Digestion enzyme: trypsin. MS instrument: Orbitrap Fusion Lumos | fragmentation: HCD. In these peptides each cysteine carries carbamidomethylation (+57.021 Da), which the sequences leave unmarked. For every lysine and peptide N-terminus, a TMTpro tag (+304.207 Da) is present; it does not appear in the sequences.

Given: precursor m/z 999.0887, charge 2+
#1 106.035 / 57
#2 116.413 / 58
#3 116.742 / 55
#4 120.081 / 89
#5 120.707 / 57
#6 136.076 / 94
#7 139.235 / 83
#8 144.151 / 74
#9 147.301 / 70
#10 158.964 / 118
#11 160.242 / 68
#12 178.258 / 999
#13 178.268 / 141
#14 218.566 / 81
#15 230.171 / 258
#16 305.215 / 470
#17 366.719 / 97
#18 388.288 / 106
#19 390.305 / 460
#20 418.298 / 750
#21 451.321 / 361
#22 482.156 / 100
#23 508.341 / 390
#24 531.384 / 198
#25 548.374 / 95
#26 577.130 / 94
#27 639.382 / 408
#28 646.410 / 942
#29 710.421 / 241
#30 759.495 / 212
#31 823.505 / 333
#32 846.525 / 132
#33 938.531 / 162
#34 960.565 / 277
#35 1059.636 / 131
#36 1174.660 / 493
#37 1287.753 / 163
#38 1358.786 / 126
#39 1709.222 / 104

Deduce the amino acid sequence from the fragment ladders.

The precursor is at m/z 999.0887, its charge is 2+, and its neutral mass is 1996.163 Da.

Start at 19.018 (water plus a proton) and follow the y series from the C-terminus:
y1 451.321: +432.303 = K(+304.21)
y2 508.341: +57.020 = G
y3 639.382: +131.041 = M
y4 710.421: +71.039 = A
y5 823.505: +113.084 = L/I
y6 938.531: +115.026 = D
Delta mass, final y ion to intact peptide (MH+): 1058.64 = an open gap

Series: b; read from: N-terminus; start: a proton (1.007):
b1 418.298: +417.291 = L/I with the terminal +304.21
b2 531.384: +113.086 = L/I
b3 646.410: +115.026 = D
b4 759.495: +113.085 = L/I
b5 846.525: +87.030 = S
b6 960.565: +114.040 = N
b7 1059.636: +99.071 = V
b8 1174.660: +115.024 = D
b9 1287.753: +113.093 = L/I
b10 1358.786: +71.033 = A
MH+ - H2O - last b ion: 620.37 = an open gap

Record: peptide ILDISNVDLAMGK, matched; mass 1996.152 Da, calculated. Note that the steps do not separate L from I.

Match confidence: secure
Explained peaks: cleaved tag at 305.215 | a1 at 390.305 | b1 at 418.298 | y1 at 451.321 | y2 at 508.341 | b2 at 531.384 | y3 at 639.382 | b3 at 646.410 | y4 at 710.421 | b4 at 759.495 | y5 at 823.505 | b5 at 846.525 | y6 at 938.531 | b6 at 960.565 | b7 at 1059.636 | b8 at 1174.660 | b9 at 1287.753 | b10 at 1358.786